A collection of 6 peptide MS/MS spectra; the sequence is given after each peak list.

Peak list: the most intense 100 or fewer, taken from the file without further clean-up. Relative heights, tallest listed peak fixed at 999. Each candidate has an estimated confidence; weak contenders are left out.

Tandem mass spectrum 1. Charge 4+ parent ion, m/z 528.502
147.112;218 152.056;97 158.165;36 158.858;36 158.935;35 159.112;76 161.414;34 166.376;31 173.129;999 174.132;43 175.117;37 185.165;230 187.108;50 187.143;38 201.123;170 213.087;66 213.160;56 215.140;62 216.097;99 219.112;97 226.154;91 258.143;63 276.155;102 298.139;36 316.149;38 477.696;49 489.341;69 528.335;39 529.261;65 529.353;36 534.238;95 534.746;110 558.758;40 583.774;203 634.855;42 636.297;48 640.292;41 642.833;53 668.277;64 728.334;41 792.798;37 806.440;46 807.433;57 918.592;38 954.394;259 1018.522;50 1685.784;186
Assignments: y1 at 147.112, y2 at 276.155, y8 at 954.394, y8^2 at 477.696, y9^2 at 534.238, y10^2 at 583.774, b2 at 216.097, y2-18 at 258.143, internal DVT-18 at 298.139, internal DVT at 316.149
Best candidate: SQDVTVDSIVLSDSHHDEK
Match confidence: 90%
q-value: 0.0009
Protein: Transmembrane protein 53 (CELE_T10B11.6, Q9TZH8)

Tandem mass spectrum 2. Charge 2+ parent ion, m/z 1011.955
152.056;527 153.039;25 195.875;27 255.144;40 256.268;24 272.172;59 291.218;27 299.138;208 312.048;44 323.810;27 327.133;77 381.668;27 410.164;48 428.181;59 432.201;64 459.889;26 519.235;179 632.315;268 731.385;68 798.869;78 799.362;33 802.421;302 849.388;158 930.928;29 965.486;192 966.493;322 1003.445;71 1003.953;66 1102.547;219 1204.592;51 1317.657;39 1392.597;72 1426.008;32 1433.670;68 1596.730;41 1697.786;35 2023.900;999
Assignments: y2 at 272.172, y3 at 432.201, y4 at 519.235, y5 at 632.315, y6 at 731.385, y7 at 802.421, y8 at 965.486, y9 at 1102.547, b2 at 327.133, b3 at 428.181, y2-17 at 255.144, a2 at 299.138, prec-17^2 at 1003.445, prec-17^2 iso1 at 1003.953
Best candidate: YYTYDNTHYAVISC(cam)PR
Match confidence: 99%
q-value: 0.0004
Protein: Candidate secreted effector protein (y62h9a.3, Q9XWT5)

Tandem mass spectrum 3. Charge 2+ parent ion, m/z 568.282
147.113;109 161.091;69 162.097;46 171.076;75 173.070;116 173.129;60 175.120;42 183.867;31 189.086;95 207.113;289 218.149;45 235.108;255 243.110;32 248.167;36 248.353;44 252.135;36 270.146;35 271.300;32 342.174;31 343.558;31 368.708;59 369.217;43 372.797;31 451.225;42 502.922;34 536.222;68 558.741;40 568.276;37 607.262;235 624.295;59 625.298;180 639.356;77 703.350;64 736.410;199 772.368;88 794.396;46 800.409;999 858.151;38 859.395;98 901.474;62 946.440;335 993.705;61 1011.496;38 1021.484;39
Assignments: y1 at 175.120, y6 at 703.350, y7 at 800.409, y8 at 901.474, y8^2 at 451.225, b2 at 235.108, y6-64 at 639.356, y7-64 at 736.410, a2 at 207.113
Best candidate: SFTPGVM(ox)QPR
Match confidence: 90%
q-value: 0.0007
Protein: Calcium uptake protein 1 homolog, mitochondrial (micu-1, Q95PZ2)

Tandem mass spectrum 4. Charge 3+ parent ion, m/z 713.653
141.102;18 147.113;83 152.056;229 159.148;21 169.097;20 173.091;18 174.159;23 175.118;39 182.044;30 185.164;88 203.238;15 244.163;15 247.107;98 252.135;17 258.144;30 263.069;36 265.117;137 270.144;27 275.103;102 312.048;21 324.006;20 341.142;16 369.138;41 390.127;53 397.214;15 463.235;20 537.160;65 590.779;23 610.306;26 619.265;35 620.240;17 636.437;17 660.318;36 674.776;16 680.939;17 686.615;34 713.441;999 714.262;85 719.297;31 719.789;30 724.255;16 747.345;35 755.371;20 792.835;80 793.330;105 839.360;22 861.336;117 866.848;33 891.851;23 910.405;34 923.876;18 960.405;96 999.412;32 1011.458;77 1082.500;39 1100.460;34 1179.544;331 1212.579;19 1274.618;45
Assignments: y1 at 175.118, y5 at 660.318, y6 at 747.345, y7 at 910.405, y8 at 1011.458, y9 at 1082.500, y10 at 1179.544, b8 at 861.336, b9 at 960.405, internal PAT-18 at 252.135, internal PAT at 270.144
Best candidate: HGDSSTEFVPATYSPC(cam)EVR
Match confidence: 90%
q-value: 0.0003
Protein: Mitochondrial-processing peptidase subunit beta (mppb-1, Q23295)

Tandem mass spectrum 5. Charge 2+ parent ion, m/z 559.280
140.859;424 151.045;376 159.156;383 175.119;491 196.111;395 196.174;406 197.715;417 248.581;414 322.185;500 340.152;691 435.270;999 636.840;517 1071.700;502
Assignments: y1 at 175.119, y2 at 322.185, y3 at 435.270, b3 at 340.152
Best candidate: (pyro)-QDLEDVLFR
Match confidence: 99%
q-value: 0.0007
Protein: Intron-binding protein aquarius (emb-4, Q9U1Q7)

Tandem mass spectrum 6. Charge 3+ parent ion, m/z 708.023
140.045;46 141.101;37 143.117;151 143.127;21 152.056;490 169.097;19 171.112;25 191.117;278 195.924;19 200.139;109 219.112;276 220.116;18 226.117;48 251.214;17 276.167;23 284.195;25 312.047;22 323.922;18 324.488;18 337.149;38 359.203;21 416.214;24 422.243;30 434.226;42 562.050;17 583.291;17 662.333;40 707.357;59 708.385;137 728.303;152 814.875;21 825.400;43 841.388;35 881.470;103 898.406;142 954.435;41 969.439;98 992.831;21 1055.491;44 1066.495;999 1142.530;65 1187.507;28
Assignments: y4 at 434.226, y6 at 662.333, y7 at 825.400, y8 at 954.435, y9 at 1055.491, y10 at 1142.530, b2 at 171.112, b3 at 284.195, b8 at 881.470, y4-18 at 416.214, a2 at 143.117
Best candidate: GLLEKPDQVSTEYEVGTEK
Match confidence: 99%
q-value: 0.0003
Protein: rRNA biogenesis protein RRP5 (let-716, Q18038)

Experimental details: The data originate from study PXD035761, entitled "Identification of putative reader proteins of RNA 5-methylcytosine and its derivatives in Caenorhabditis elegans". The sample was sourced from Caenorhabditis elegans. The peptides result from digestion with trypsin. The instrument in this experiment was Q Exactive. Charge deconvolution was applied to those fragments whose charge was readable.